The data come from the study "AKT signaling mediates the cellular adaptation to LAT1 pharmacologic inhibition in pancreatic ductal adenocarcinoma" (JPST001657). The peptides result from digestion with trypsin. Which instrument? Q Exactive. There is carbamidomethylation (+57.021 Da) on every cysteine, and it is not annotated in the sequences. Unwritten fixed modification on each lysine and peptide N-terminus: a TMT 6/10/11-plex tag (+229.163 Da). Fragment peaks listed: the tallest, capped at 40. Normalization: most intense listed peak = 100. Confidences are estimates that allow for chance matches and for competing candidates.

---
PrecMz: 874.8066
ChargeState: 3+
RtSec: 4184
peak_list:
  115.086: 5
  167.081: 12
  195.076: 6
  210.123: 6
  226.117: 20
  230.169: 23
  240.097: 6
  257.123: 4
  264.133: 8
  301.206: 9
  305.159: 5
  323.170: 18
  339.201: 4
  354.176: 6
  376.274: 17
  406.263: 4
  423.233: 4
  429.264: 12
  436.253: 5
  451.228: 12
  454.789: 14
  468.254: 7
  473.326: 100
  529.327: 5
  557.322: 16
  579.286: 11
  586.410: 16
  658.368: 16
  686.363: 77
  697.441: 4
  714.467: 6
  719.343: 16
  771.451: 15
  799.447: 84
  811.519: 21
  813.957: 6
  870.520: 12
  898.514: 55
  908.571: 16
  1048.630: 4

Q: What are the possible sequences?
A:
1. AQQELVPPQQQAS(ph)PPQLPK, probability 99%

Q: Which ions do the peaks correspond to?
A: 473.33 (y2) | 799.45 (b5) | 686.36 (b4) | 898.51 (b6) | 230.17 (whole tag) | 811.52 (y5) | 226.12 (internal-PQ) | 323.17 (internal-PPQ) | 376.27 (y1) | 557.32 (b3) | 908.57 (y6) | 658.37 (a4) | 586.41 (y3) | 771.45 (a5) | 454.79 (y6(2+)) | 870.52 (a6) | 451.23 (internal-PPQQ) | 429.26 (b2) | 579.29 (internal-PPQQQ) | 301.21 (b1) | 714.47 (y4) | 354.18 (internal-PQQ) | 813.96 (y13-H3PO4(2+)) | 529.33 (a3) | 436.25 (internal-PPQL) | 339.20 (internal-PQL) | 257.12 (internal-QQ) | 697.44 (y4-NH3) | 406.26 (y5(2+)) | 1048.63 (y8-H3PO4)